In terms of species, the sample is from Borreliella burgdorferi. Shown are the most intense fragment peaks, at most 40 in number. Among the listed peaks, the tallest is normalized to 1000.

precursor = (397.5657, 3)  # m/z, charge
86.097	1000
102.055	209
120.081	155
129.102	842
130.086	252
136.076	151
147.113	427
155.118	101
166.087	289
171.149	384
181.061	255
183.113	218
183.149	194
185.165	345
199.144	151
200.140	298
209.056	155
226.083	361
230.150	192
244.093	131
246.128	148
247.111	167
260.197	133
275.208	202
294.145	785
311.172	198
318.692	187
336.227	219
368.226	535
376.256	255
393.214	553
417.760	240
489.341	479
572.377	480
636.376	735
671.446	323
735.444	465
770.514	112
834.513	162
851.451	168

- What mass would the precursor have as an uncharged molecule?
  In daltons, 1189.675, from (m/z − 1.00728) × 3.

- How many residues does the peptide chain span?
  10 residues long.

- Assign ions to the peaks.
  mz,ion
147.113,y1 +K
275.208,y2 +K
376.256,y3 +T
489.341,y4 +L
636.376,y5 +M[Oxidation]
318.692,y5^2
735.444,y6 +V
368.226,y6^2
834.513,y7 +V
417.760,y7^2
244.093,b2 +EN
129.102,y1-18
130.086,y1-17
572.377,y5-64
671.446,y6-64
336.227,y6-64^2
770.514,y7-64
226.083,b2-18
102.055,a1
171.149,VV-28 internal
199.144,VV internal
230.150,TK internal
247.111,VM[Oxidation] internal
86.097,L/I immonium

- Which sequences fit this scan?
    ENIVVM[Oxidation]LTKK	firm, 99%

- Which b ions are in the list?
  b2.

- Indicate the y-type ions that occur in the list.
  y1, y2, y3, y4, y5, y6 and y7.

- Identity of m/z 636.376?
  The peak at m/z 636.376 is y5: the last 5 residues (MLTKK), charge 1+.